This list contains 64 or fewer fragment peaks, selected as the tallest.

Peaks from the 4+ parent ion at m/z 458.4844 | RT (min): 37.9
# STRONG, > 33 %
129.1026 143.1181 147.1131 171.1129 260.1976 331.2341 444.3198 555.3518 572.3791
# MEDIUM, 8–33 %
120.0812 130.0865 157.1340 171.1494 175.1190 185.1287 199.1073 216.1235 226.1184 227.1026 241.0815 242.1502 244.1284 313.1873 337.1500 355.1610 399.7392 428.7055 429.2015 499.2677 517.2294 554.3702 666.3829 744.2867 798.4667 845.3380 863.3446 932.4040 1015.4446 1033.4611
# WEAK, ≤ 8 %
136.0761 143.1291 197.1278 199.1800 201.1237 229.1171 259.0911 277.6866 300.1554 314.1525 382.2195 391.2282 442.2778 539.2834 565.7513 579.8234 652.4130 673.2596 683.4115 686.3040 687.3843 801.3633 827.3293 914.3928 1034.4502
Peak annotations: 147.1131 (y1 +K); 260.1976 (y2 +I); 331.2341 (y3 +A); 444.3198 (y4 +L); 572.3791 (y5 +Q); 798.4667 (y7 +PE); 399.7392 (y7++); 579.8234 (y10++ +KMT); 171.1129 (b2 +AV); 300.1554 (b3 +E); 429.2015 (b4 +E); 673.2596 (b6 +ED); 801.3633 (b7 +K); 932.4040 (b8 +M); 1033.4611 (b9 +T); 517.2294 (b9++); 565.7513 (b10++ +P); 129.1026 (y1-H2O); 130.0865 (y1-NH3); 555.3518 (y5-NH3); 683.4115 (y6-H2O); 391.2282 (y7-NH3++); 914.3928 (b8-H2O); 1015.4446 (b9-H2O); 143.1181 (a2); 157.1340 (LA-CO internal); 185.1287 (LA internal); 199.1073 (TP internal); 201.1237 (VE-CO internal); 227.1026 (PE internal); 229.1171 (VE internal); 241.0815 (EE-H2O internal); 242.1502 (QL internal); 244.1284 (DK internal); 259.0911 (EE internal); 313.1873 (QLA internal); 337.1500 (PEQ-H2O internal); 355.1610 (PEQ internal); 539.2834 (PEQLA internal)
Call: AVEEEDKMTPEQLAIK (confident)
PTMs: none
Calculated monoisotopic mass: 1829.9081 Da
Mass error: +0.2 ppm
Share of listed intensity explained: 78%
Protein match: 26S proteasome non-ATPase regulatory subunit 14 (PSMD14, O00487)
Position in protein: 258-273
Species: Homo sapiens
Order taken from the database: A1-V2, E5-D6

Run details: The origin of the sample is Homo sapiens. Proteolytic enzyme: trypsin. Fragmentation = HCD.